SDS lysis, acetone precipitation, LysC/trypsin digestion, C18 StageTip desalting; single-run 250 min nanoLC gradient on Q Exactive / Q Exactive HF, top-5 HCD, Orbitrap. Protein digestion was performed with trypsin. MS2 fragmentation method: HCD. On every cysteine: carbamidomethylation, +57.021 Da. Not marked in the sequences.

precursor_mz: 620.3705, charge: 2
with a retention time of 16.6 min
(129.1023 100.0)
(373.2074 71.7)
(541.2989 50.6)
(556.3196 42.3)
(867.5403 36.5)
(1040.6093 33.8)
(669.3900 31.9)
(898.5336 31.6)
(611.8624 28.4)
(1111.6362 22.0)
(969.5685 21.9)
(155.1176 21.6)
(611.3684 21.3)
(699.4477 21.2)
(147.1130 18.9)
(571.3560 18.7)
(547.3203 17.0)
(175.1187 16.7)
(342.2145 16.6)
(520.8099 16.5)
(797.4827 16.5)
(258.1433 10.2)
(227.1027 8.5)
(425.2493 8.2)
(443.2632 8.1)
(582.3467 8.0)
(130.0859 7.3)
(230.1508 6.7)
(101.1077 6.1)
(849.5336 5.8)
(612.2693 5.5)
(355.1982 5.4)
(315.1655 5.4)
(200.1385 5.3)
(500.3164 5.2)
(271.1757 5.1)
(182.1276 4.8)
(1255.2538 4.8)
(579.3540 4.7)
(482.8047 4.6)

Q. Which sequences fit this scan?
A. KAAATKKPAPEK
Estimated confidence: very high

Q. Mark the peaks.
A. 101.1077 -> a1, 129.1023 -> y1-H2O, 130.0859 -> y1-NH3, 147.1130 -> y1, 182.1276 -> b2-H2O, 200.1385 -> b2, 227.1027 -> int(PE), 230.1508 -> int(TK), 258.1433 -> y2-H2O, 271.1757 -> b3, 315.1655 -> int(AAAT), 342.2145 -> b4, 355.1982 -> y3-H2O, 373.2074 -> y3, 425.2493 -> b5-H2O, 443.2632 -> b5, 482.8047 -> b10 2+, 520.8099 -> y10 2+, 541.2989 -> y5, 547.3203 -> b11 2+, 556.3196 -> y11 2+, 571.3560 -> b6, 611.3684 -> precursor-H2O 2+, 611.8624 -> precursor-NH3 2+, 669.3900 -> y6, 699.4477 -> b7, 797.4827 -> y7, 849.5336 -> b9-H2O, 867.5403 -> b9, 898.5336 -> y8, 969.5685 -> y9, 1040.6093 -> y10, 1111.6362 -> y11

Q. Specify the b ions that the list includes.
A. b2, b3, b4, b5, b6, b7, b9, b10 and b11.